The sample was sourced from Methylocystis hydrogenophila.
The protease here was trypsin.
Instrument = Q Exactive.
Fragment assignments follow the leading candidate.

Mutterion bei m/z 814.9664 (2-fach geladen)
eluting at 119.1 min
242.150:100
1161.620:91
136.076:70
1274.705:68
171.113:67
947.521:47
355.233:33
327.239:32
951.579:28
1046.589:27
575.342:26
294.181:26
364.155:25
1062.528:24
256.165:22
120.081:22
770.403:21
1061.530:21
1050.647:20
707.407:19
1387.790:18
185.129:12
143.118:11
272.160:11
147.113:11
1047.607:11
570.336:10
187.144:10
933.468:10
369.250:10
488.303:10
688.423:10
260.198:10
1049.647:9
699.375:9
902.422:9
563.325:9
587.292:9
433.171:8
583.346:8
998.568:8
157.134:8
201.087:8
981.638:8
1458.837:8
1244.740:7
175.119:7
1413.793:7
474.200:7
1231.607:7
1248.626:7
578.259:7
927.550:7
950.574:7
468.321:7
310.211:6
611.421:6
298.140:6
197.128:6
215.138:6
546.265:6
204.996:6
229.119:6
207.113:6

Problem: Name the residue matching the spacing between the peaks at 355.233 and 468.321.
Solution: Gap: 113.088 | Match: leucine or isoleucine (L/I) | Residue mass: 113.084

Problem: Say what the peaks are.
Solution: 147.113: y1 | 260.198: y2 | 488.303: y4 | 575.342: y5 | 688.423: y6 | 947.521: y8 | 1046.589: y9 | 1161.620: y10 | 1274.705: y11 | 1387.790: y12 | 1458.837: y13 | 171.113: b2 | 242.150: b3 | 355.233: b4 | 468.321: b5 | 583.346: b6 | 143.118: a2 | 327.239: a4 | 157.134: internal AL-CO | 185.129: internal AL | 229.119: internal LD | 256.165: internal AAL | 369.250: internal AALL | 474.200: internal DVMQ

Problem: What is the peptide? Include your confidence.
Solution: VAALLDVMQISDIIK
Estimated confidence: 0.99
Other contenders: nothing close

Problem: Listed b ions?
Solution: b2, b3, b4, b5 and b6.